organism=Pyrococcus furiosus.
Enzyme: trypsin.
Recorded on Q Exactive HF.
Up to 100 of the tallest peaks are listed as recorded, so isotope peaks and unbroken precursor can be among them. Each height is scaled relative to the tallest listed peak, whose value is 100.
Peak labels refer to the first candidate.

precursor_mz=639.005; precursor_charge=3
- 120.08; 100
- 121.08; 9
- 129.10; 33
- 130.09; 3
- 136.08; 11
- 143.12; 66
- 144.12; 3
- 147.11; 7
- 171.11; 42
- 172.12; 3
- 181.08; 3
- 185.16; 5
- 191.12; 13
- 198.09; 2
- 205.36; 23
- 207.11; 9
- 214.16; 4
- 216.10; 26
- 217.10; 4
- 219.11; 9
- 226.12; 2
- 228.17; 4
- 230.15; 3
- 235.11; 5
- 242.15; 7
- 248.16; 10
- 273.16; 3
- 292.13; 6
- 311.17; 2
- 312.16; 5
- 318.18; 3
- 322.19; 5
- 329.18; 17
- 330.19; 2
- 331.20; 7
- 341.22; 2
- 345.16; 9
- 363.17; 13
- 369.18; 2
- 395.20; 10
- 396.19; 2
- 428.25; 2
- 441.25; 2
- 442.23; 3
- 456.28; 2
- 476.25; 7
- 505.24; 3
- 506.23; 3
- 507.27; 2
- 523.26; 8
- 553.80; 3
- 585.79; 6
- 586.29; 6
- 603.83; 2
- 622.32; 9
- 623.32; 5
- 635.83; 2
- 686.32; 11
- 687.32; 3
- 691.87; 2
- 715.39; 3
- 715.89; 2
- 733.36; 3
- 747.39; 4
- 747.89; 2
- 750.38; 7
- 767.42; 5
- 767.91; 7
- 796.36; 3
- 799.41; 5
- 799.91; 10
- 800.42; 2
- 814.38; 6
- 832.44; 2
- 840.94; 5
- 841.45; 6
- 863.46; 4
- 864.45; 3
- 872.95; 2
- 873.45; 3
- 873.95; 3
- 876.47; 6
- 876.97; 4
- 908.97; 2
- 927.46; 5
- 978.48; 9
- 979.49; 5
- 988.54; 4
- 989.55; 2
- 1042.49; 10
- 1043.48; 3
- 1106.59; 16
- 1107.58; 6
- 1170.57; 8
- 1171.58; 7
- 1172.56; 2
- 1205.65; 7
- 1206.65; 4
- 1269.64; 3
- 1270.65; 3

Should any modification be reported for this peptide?
Yes. Modification entry: oxidation on M14.

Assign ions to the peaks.
147.11 (y1 +K), 248.16 (y2 +T), 395.20 (y3 +M[Oxidation]), 523.26 (y4 +Q), 686.32 (y5 +Y), 814.38 (y6 +Q), 927.46 (y7 +I), 1042.49 (y8 +D), 585.79 (y9^2 +K), 1269.64 (y10 +V), 691.87 (y11^2 +L), 799.41 (y13^2 +SQ), 872.95 (y14^2 +F), 171.11 (b2 +VA), 318.18 (b3 +F), 988.54 (b9), 130.09 (y1-NH3), 230.15 (y2-H2O), 331.20 (y3-CH4SO), 505.24 (y4-H2O), 506.23 (y4-NH3), 622.32 (y5-CH4SO), 750.38 (y6-CH4SO), 796.36 (y6-H2O), 863.46 (y7-CH4SO), 978.48 (y8-CH4SO), 1106.59 (y9-CH4SO), 553.80 (y9-CH4SO^2), 1205.65 (y10-CH4SO), 747.39 (y12-NH3^2), 767.42 (y13-CH4SO^2), 428.25 (b8-H2O^2), 143.12 (a2), 191.12 (AF-CO internal), 198.09 (SQ-H2O internal), 207.11 (FS-CO internal), 214.16 (QL-CO internal), 216.10 (SQ internal), 219.11 (AF internal), 228.17 (VK internal), 235.11 (FS internal), 242.15 (QL internal), 292.13 (QY internal), 311.17 (SQL-H2O internal), 329.18 (SQL internal), 341.22 (QLV internal), 345.16 (FSQ-H2O internal), 363.17 (FSQ internal), 456.28 (LVKD internal), 476.25 (FSQL internal), 120.08 (imm(F)), 136.08 (imm(Y)), 121.08 (imm(F)+i), 144.12 (a2+i), 172.12 (b2+i), 217.10 (SQ internal+i), 330.19 (SQL internal+i), 586.29 (y9^2+i), 623.32 (y5-CH4SO+i), 687.32 (y5+i), 747.89 (y12-NH3^2+i), 767.91 (y13-CH4SO^2+i), 799.91 (y13^2+i), 800.42 (y13^2+2i), 873.45 (y14^2+i), 873.95 (y14^2+2i), 979.49 (y8-CH4SO+i), 989.55 (b9+i), 1206.65 (y10-CH4SO+i), 1270.65 (y10+i)

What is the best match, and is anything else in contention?
1. VAFSQLVKDIQYQM[Oxidation]TK, very strong

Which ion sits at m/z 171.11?
m/z: 171.11 | Ion: b2 | Description: the first 2 residues (VA), charge 1+

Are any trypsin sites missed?
1, namely after K8.

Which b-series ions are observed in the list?
b2, b3 and b9.